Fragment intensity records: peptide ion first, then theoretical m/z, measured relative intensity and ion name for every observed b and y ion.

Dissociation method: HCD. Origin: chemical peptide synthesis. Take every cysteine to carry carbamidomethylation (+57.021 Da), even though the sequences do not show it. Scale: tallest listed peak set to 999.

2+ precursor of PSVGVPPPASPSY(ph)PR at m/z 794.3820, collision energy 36
175.119 20 y1+
185.092 240 b2+
272.172 80 y2+
284.160 140 b3+
341.182 729 b4+
440.250 130 b5+
477.708 190 y8++
515.201 10 y3+
526.234 969 y9++
537.303 30 b6+
574.760 400 y10++
699.286 270 y5+
786.318 190 y6+
857.355 190 y7+
954.408 849 y8+
1051.461 330 y9+
1148.514 999 y10+
1304.604 40 y12+

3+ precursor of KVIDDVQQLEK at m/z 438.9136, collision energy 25
147.113 100 y1+
228.171 30 b2+
259.153 20 y4++
276.155 90 y2+
323.182 50 y5++
335.692 20 b6++
341.255 90 b3+
372.716 40 y6++
389.239 170 y3+
456.282 80 b4+
517.298 290 y4+
571.309 999 b5+
645.357 440 y5+
670.377 250 b6+
798.436 30 b7+
926.494 40 b8+

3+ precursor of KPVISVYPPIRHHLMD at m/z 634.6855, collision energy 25
134.045 184 y1+
226.155 77 b2+
265.085 353 y2+
325.223 169 b3+
378.169 92 y3+
438.307 200 b4+
515.228 108 y4+
558.293 815 y9++
624.408 277 b6+
639.824 200 y10++
694.414 323 b12++
732.874 369 y12++
762.944 737 b13++
787.471 261 b7+
789.417 446 y13++
819.486 538 b14++
838.951 446 y14++
887.477 999 y15++
1018.525 215 y8+
1115.578 292 y9+

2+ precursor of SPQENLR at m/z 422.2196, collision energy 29
175.119 130 y1+
185.092 180 b2+
288.203 40 y2+
313.151 40 b3+
330.177 30 y5++
378.704 999 y6++
402.246 170 y3+
531.289 539 y4+
659.347 849 y5+
669.320 20 b6+
756.400 80 y6+

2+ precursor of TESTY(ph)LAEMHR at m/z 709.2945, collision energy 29
175.119 210 y1+
231.098 460 b2+
312.178 110 y2+
443.218 300 y3+
500.210 80 y7++
550.733 280 y8++
572.261 340 y4+
594.249 999 y9++
643.298 629 y5+
658.771 110 y10++
756.382 569 y6+
999.412 380 y7+
1100.459 180 y8+
1187.491 889 y9+

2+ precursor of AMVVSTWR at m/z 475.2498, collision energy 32
175.119 120 y1+
203.085 639 b2+
302.153 200 b3+
361.198 50 y2+
462.246 80 y3+
549.278 739 y4+
648.346 999 y5+
747.415 929 y6+
878.455 30 y7+

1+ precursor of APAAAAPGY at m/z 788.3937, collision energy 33
169.097 200 b2+
239.103 30 y2+
240.134 529 b3+
311.171 669 b4+
336.155 450 y3+
382.208 999 b5+
407.193 130 y4+
453.246 470 b6+
550.298 40 b7+

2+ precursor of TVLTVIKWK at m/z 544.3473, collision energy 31
147.113 70 y1+
201.123 809 b2+
314.207 180 b3+
333.192 150 y2+
337.223 20 y5++
387.747 40 y6++
415.255 50 b4+
444.289 320 y7++
461.287 160 y3+
493.823 40 y8++
514.324 20 b5+
574.371 250 y4+
673.440 280 y5+
774.487 589 y6+
887.571 999 y7+
941.582 10 b8+
986.640 20 y8+

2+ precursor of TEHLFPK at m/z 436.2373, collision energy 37
147.113 380 y1+
231.098 80 b2+
244.166 999 y2+
321.192 280 y5++
363.184 20 b6++
368.156 849 b3+
385.713 20 y6++
391.234 360 y3+
481.241 300 b4+
504.318 100 y4+
628.309 80 b5+
641.377 80 y5+

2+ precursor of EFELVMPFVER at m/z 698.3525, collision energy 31
175.119 80 y1+
277.118 240 b2+
304.162 40 y2+
389.699 30 y6++
403.230 20 y3+
406.161 350 b3+
519.245 130 b4+
550.298 20 y4+
618.313 50 b5+
647.351 839 y5+
778.392 999 y6+
877.460 679 y7+
990.544 310 y8+
1119.587 210 y9+